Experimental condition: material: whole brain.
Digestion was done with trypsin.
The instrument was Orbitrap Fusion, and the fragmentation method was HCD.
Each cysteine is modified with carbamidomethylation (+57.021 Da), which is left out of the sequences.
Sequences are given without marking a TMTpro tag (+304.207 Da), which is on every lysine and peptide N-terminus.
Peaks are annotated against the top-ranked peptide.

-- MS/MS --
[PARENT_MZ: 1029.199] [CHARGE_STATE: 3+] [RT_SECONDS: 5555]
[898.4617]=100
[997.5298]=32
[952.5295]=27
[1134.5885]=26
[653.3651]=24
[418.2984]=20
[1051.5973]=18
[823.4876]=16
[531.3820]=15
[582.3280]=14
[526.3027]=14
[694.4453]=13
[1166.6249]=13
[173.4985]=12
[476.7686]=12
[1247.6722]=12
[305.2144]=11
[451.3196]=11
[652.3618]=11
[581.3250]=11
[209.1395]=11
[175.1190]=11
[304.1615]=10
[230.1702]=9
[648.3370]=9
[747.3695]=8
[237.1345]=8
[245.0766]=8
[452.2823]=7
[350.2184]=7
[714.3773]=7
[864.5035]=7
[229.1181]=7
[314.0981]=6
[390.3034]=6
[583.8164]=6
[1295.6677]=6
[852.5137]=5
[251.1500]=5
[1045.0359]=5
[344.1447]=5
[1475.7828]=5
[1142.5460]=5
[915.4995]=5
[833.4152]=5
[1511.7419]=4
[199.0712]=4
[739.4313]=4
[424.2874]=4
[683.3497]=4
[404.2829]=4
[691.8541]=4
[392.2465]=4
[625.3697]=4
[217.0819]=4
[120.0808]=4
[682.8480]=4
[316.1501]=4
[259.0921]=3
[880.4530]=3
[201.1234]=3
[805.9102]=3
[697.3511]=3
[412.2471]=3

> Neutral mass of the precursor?
3084.575 Da, calculated as (m/z − 1.00728) × 3.

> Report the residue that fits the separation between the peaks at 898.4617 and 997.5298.
The distance between the peaks is 99.0681, which fits the residue mass of valine (V), 99.0684.

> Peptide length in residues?
The peptide has 24 residues.

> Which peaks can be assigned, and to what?
y1 +R	175.1190
y2 +E	304.1615
y6	714.3773
y8 +PS	898.4617
y9 +V	997.5298
y10 +H	1134.5885
y11 +I	1247.6722
y13 +EV	1475.7828
b1 +I	418.2984
b2 +L	531.3820
b3 +Y	694.4453
b4 +E	823.4876
b5 +E	952.5295
b6 +V	1051.5973
b7 +D	1166.6249
b8 +E	1295.6677
b10 +SE	1511.7419
b15++	1045.0359
y6-NH3	697.3511
y8-H2O	880.4530
a1	390.3034
int. ES-H2O	199.0712
int. EV-CO	201.1234
int. HV-CO	209.1395
int. ES	217.0819
int. EV	229.1181
int. HV	237.1345
int. DE	245.0766
int. IH	251.1500
int. EE	259.0921
int. SEV	316.1501
int. EVD	344.1447
int. VIH	350.2184
whole tag	305.2144

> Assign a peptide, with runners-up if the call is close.
ILYEEVDESEVEVIHVPSPALEER
Confidence: 0.99

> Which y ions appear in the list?
y1, y2, y6, y8, y9, y10, y11 and y13.

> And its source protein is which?
dipeptidyl-peptidase IV (Dpp9, A0A8I6GBE0), residues 373 to 396.